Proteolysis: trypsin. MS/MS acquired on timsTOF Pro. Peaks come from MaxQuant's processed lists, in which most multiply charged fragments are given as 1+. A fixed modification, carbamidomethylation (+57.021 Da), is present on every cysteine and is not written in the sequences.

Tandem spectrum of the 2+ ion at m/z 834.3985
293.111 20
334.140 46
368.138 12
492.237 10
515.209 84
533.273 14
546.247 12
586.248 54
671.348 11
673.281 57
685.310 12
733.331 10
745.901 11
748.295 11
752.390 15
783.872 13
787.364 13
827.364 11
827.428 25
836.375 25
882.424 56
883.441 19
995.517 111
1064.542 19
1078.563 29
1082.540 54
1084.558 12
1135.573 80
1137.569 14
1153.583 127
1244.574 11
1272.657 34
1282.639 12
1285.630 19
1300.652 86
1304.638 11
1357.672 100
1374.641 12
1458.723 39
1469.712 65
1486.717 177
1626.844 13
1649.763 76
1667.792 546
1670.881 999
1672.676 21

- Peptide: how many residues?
  14 amino acid residues.

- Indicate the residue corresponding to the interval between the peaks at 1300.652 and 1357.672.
  The interval measures 57.020 and matches glycine (G), residue mass 57.021.

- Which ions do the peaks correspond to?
  293.111 is y2-H2O, 334.140 is internal FGE, 368.138 is y3, 515.209 is y4, 533.273 is b9-NH3++, 586.248 is y5, 673.281 is y6, 882.424 is b7, 995.517 is b8, 1064.542 is b9-H2O, 1082.540 is b9, 1135.573 is b10-H2O, 1153.583 is b10, 1272.657 is a11, 1282.639 is b11-H2O, 1300.652 is b11, 1357.672 is b12, 1458.723 is a13, 1469.712 is b13-NH3, 1486.717 is b13, 1667.792 is precursor

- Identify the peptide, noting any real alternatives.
  SDVTHK[hydroxyisobutyryl]QLSAFGEY
Confidence: 0.90

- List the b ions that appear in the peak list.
  b7, b8, b9, b10, b11, b12 and b13.

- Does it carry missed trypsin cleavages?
  Zero missed sites.

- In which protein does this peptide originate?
  NADH dehydrogenase [ubiquinone] iron-sulfur protein 3, mitochondrial (Ndufs3, Q9DCT2), residues 50 to 63.